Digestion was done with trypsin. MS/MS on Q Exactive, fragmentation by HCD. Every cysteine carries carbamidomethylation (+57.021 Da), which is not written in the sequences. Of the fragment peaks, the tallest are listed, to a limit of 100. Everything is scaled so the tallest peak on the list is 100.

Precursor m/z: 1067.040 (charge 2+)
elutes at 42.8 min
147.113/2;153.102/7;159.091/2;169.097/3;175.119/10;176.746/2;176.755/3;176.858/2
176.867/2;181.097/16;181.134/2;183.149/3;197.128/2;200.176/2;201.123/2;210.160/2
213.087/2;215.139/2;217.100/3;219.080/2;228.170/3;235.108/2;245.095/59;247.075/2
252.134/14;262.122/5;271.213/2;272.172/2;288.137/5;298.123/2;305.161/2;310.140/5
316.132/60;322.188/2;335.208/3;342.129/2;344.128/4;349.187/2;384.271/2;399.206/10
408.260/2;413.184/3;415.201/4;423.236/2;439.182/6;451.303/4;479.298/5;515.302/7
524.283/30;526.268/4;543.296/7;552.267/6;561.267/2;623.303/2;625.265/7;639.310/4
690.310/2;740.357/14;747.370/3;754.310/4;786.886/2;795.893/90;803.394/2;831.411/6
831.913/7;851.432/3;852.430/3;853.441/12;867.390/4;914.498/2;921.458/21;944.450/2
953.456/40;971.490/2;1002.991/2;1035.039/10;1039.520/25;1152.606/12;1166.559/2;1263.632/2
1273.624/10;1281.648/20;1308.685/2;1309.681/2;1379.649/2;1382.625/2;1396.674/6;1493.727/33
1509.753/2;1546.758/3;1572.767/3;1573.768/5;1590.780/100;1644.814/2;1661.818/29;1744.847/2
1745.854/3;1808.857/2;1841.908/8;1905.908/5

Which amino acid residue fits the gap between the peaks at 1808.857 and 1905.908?
The distance between the peaks is 97.051, which fits the residue mass of proline (P), 97.053.

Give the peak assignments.
175.119 [y1]; 322.188 [y2]; 423.236 [y3]; 524.283 [y4]; 639.310 [y5]; 740.357 [y6]; 853.441 [y7]; 1039.520 [y8]; 1152.606 [y9]; 1281.648 [y10]; 1396.674 [y11]; 1493.727 [y12]; 747.370 [y12^2]; 1590.780 [y13]; 795.893 [y13^2]; 1661.818 [y14]; 831.411 [y14^2]; 1808.857 [y15]; 1905.908 [y16]; 953.456 [y16^2]; 1002.991 [y17^2]; 228.170 [b2]; 543.296 [b5]; 852.430 [b8]; 305.161 [y2-17]; 1379.649 [y11-17]; 1572.767 [y13-18]; 786.886 [y13-18^2]; 1744.847 [y15-64]; 1841.908 [y16-64]; 921.458 [y16-64^2]; 944.450 [y16-18^2]; 210.160 [b2-18]; 408.260 [b4-64]; 479.298 [b5-64]; 526.268 [b5-17]; 200.176 [a2]; 515.302 [a5]; 1035.039 [prec-64^2]; 169.097 [int AP]; 197.128 [int VP]; 213.087 [int PD]; 215.139 [int IT]; 217.100 [int PM(ox)-28]; 219.080 [int M(ox)A]; 245.095 [int PM(ox)]; 310.140 [int PPD]; 316.132 [int PM(ox)A]; 342.129 [int PDE]; 413.184 [int PM(ox)AP]; 415.201 [int VPM(ox)A]; 439.182 [int PPDE]; 552.267 [int PPDEI]; 625.265 [int PM(ox)APPD]; 159.091 [immonium W]; 831.913 [y14^2 M+1]; 1573.768 [y13-18 M+1]; 1745.854 [y15-64 M+1]

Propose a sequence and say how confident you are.
KVPM(ox)APPDEIWITDTTFR 0.99